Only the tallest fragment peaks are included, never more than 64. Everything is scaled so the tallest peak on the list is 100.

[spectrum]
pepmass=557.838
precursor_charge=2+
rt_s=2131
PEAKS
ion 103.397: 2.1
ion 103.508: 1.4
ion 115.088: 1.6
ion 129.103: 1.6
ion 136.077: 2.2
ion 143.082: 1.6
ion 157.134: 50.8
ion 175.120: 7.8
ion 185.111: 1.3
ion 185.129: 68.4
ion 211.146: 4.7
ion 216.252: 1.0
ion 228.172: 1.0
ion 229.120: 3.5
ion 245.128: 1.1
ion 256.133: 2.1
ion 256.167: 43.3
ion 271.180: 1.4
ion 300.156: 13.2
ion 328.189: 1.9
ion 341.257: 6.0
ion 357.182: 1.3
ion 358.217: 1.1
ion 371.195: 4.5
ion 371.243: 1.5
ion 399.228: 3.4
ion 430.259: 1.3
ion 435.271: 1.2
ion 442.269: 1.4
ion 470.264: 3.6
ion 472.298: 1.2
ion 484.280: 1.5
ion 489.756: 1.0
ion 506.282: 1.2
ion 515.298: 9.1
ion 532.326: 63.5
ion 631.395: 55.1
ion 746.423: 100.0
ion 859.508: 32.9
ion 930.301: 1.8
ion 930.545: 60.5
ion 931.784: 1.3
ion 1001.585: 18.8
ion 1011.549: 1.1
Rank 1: LAAIDVPFLR (0.99)
Elemental formula: C53H87N13O13
Theoretical neutral mass: 1113.6546 Da
Matched intensity: 94%
Taxon: Acididesulfobacillus acetoxydans
Order taken from the database: F8-L9
Matched peaks:
115.088,int. AA-CO
143.082,int. AA
157.134,a2
175.120,y1
185.129,b2
228.172,a3
229.120,int. ID
245.128,int. PF
256.167,b3
271.180,y2-NH3
300.156,int. AID
328.189,int. IDV
358.217,int. PFL
371.195,int. AAID
399.228,int. AIDV
430.259,y7^2
435.271,y3
484.280,b5
515.298,y4-NH3
532.326,y4
631.395,y5
746.423,y6
859.508,y7
930.545,y8
1001.585,y9

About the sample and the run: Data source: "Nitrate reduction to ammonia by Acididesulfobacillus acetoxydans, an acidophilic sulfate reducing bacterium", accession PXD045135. The sample material stems from Acididesulfobacillus acetoxydans. Sample details: strain: DSM 29876; material: cells; medium: anoxic basal medium with glycerol and yeast extract; time: mid-exponential phase; treatment: nitrate as electron acceptor (20 mM nitrate). The protease used was trypsin. Fragmentation was carried out by HCD, with Orbitrap Exploris 480 as the instrument.